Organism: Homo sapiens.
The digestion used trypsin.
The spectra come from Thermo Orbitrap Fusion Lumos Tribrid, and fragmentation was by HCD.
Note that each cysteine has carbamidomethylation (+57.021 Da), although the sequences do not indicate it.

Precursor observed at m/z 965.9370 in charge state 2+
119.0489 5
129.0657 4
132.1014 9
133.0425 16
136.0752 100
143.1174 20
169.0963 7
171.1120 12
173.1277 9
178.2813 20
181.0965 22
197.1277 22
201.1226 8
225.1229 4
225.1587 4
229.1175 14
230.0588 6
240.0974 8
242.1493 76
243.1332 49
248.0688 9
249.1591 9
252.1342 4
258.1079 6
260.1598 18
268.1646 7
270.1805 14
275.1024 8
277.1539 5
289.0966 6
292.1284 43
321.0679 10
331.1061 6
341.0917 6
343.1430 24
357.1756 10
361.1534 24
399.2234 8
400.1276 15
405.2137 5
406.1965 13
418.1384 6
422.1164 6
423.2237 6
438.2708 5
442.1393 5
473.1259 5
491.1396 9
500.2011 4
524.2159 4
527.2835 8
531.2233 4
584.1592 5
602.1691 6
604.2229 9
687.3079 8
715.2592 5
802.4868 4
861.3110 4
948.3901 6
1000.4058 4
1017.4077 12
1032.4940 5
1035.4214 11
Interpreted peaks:
| m/z | ion |
|---|---|
| 132.1014 | y1 |
| 260.1598 | y2 |
| 423.2237 | y3 |
| 171.1120 | b2 |
| 270.1805 | b3 |
| 399.2234 | b4 |
| 527.2835 | b5 |
| 687.3079 | b6 |
| 948.3901 | b8 |
| 1035.4214 | b9 |
| 242.1493 | y2-18 |
| 243.1332 | y2-17 |
| 405.2137 | y3-18 |
| 406.1965 | y3-17 |
| 1017.4077 | b9-18 |
| 143.1174 | a2 |
| 343.1430 | int. SIC-18 |
| 357.1756 | int. VEQ |
| 361.1534 | int. SIC |
| 400.1276 | int. EQC-18 |
| 418.1384 | int. EQC |
| 422.1164 | int. CCT |
| 524.2159 | int. CSLY |
| 133.0425 | imm C(cam) |
| 136.0752 | imm Y |
Likeliest peptide: GIVEQCCTSICSLYQL [very strong, 99%]
Theoretical neutral mass: 1929.8635 Da; Error: -2.1 ppm; Explained intensity: 59%; From protein: Insulin (INS, P01308); Protein positions: 90-105; Taxon: Homo sapiens; Precursor neutral mass: 1929.859 Da; Order not fixed by the main ion series: G1-I2, C7-T8, I10-L13